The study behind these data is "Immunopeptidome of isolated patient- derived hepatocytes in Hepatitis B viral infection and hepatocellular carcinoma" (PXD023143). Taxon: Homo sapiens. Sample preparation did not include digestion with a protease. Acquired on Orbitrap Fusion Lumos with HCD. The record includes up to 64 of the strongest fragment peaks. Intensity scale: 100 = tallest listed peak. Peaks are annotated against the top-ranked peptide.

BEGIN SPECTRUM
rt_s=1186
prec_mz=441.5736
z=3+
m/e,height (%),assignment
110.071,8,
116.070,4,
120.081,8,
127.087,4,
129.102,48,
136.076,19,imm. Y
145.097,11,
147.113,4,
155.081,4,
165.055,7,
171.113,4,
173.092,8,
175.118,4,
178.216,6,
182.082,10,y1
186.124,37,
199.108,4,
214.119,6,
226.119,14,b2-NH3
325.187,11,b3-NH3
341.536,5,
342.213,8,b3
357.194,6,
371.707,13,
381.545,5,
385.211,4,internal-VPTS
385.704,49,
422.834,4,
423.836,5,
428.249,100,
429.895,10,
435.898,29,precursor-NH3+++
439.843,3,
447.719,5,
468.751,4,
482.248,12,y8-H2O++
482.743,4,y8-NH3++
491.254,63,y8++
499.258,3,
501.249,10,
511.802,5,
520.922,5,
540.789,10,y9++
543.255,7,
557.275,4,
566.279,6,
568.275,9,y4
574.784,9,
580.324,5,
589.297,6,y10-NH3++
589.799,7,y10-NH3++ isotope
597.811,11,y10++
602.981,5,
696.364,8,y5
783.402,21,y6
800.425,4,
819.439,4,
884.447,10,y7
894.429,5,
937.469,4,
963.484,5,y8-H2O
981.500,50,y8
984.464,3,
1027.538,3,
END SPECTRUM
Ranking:
1. KNVPTSKRETY [firm]
Modified residues: none | Elemental formula: C57H95N17O19 | Precursor mass error: -0.0 ppm | Matched intensity: 40% | Cleavages seen: 8 of 10 | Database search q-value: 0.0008 | Source protein: Small ribosomal subunit protein uS9m (MRPS9, P82933) | Protein positions: 59-69 | Organism: Homo sapiens | Order not fixed by the main ion series: R8-T10